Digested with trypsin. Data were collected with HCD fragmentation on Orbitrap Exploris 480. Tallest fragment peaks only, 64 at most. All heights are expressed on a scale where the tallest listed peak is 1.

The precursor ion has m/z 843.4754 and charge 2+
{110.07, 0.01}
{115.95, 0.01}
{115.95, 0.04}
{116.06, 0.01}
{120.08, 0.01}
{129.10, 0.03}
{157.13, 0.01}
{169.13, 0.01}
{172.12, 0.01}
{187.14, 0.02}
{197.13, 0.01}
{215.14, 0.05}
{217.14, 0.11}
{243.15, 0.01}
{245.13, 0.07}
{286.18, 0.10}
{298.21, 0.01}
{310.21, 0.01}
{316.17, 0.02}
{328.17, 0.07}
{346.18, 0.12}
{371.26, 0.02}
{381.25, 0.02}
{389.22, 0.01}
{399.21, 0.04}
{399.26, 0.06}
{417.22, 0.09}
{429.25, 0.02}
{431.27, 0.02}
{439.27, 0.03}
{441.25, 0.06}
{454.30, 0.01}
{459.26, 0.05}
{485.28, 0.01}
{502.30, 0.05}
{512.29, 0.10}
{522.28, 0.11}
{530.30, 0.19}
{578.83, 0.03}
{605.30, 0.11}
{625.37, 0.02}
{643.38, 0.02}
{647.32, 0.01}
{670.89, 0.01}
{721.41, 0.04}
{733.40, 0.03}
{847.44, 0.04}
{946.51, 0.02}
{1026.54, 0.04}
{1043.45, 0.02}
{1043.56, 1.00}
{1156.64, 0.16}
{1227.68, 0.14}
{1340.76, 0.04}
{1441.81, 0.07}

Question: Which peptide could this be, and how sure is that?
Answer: MITLAIPVNKPGRFE
Conf.: 99%

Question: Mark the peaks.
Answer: 120.08 [F immonium], 169.13 [internal PV-CO], 187.14 [internal IT-CO], 197.13 [internal PV], 215.14 [internal IT], 217.14 [a2], 243.15 [internal NK], 245.13 [b2], 286.18 [internal TLA], 298.21 [internal LAI], 310.21 [internal IPV], 328.17 [b3-H2O], 346.18 [b3], 381.25 [internal AIPV], 399.26 [internal ITLA], 431.27 [a4], 439.27 [internal PVNK], 441.25 [b4-H2O], 459.26 [b4], 502.30 [a5], 512.29 [b5-H2O], 522.28 [y9 2+], 530.30 [b5], 578.83 [y10 2+], 605.30 [y5], 625.37 [b6-H2O], 643.38 [b6], 670.89 [y12 2+], 721.41 [y13 2+], 733.40 [y6], 847.44 [y7], 946.51 [y8], 1026.54 [y9-NH3], 1043.56 [y9], 1156.64 [y10], 1227.68 [y11], 1340.76 [y12], 1441.81 [y13]